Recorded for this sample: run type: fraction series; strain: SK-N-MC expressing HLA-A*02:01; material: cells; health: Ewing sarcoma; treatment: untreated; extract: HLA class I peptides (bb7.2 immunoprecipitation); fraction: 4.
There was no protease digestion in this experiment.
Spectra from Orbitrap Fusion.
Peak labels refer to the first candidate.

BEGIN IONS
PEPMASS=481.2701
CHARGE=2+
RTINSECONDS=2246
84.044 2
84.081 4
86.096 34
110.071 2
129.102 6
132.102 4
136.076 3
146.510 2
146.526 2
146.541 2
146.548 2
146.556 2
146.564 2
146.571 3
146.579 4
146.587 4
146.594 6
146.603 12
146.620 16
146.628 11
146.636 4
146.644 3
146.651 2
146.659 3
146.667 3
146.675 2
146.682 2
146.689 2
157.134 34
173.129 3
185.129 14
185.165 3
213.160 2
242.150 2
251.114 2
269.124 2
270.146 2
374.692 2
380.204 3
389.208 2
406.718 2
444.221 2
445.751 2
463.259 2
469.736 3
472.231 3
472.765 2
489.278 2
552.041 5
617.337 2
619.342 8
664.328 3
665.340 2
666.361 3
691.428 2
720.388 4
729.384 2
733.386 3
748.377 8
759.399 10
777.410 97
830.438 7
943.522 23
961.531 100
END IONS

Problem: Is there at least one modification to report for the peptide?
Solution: Negative.

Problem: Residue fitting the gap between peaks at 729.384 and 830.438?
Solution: Measured gap 101.054 versus residue mass 101.048: a match to threonine (T).

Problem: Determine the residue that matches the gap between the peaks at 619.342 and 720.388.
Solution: The interval measures 101.046 and matches threonine (T), residue mass 101.048.

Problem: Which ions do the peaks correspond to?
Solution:
132.102: y1+
619.342: y5+
720.388: y6+
777.410: y7+
389.208: y7++
445.751: y8++
185.129: b2+
242.150: b3+
729.384: b7+
830.438: b8+
759.399: y7-H2O+
380.204: y7-H2O++
406.718: b8-H2O++
157.134: a2+
961.531: p+
444.221: GTER internal
84.044: Imm-E-H2O
86.096: Imm-L/I

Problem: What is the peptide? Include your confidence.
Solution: ALGTERTTL
Assignment confidence: 0.99
Runners-up: n/a

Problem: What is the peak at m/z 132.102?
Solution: What appears at m/z 132.102 is y1+, namely the last residue (L), charge 1+.

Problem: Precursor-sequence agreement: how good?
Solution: That is an error of +1.7 ppm, since the calculated m/z is 481.2693.

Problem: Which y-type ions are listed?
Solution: y1, y5, y6, y7 and y8.